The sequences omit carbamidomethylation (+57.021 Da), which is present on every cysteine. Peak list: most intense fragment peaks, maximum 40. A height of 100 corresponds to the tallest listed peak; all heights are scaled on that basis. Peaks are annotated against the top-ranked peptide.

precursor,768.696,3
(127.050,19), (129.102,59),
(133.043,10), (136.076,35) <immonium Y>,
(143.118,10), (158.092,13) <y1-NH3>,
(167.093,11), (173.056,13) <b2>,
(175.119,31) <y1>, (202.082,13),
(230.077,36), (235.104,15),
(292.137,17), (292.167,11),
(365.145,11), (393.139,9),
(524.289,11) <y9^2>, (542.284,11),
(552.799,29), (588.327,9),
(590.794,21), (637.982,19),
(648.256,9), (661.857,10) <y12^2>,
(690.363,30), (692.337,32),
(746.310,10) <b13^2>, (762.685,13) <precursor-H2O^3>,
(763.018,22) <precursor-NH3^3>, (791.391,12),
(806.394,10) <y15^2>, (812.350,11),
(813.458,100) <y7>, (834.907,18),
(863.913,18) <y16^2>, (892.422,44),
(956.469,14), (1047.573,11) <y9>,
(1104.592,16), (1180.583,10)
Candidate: GDYK[Glutaryl]DSSDFGAPHPQVQSVR
Certainty: very low
Neutral mass: 2303.066 Da

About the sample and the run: Sample species: Homo sapiens. The sample: material: lens fiber cells; extract: urea-insoluble fraction; lens region: inner nucleus. Protease used: trypsin. Data were collected with HCD fragmentation on Q Exactive.